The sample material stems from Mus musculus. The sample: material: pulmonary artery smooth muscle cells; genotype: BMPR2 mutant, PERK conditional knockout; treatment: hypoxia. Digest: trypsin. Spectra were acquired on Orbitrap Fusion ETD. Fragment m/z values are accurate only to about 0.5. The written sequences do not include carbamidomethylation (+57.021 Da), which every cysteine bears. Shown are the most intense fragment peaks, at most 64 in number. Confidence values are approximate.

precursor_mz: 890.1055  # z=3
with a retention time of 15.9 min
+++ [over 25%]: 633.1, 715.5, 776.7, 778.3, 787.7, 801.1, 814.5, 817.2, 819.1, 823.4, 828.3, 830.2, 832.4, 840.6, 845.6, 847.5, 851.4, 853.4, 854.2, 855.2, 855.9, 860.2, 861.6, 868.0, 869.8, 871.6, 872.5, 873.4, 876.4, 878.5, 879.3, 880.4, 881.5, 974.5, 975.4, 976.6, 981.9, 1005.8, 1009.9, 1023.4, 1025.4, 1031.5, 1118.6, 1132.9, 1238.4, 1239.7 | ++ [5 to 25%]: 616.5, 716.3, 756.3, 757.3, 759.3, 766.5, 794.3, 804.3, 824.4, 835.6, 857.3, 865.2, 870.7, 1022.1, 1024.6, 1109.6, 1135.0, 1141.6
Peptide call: ANQHTVKEDAGSPSQGSPETMQLKK
Confidence in the match: 0.90
PTMs: none | Formula: C110H182N34O41S | Intensity explained: 19% | Neutral mass: 2667.295 Da | Order taken from the database: A1-H4, T5-V6, K7-D9, P13-Q15, P18-K25
Peak identities: 759.3 y14^2 | 787.7 y15^2 | 804.3 b16^2 | 823.4 y16^2 | 974.5 y8 | 975.4 y8 isotope | 1009.9 y19^2 | 1023.4 b9 | 1024.6 b9 isotope | 1109.6 y21^2 | 1118.6 y10 | 1238.4 b12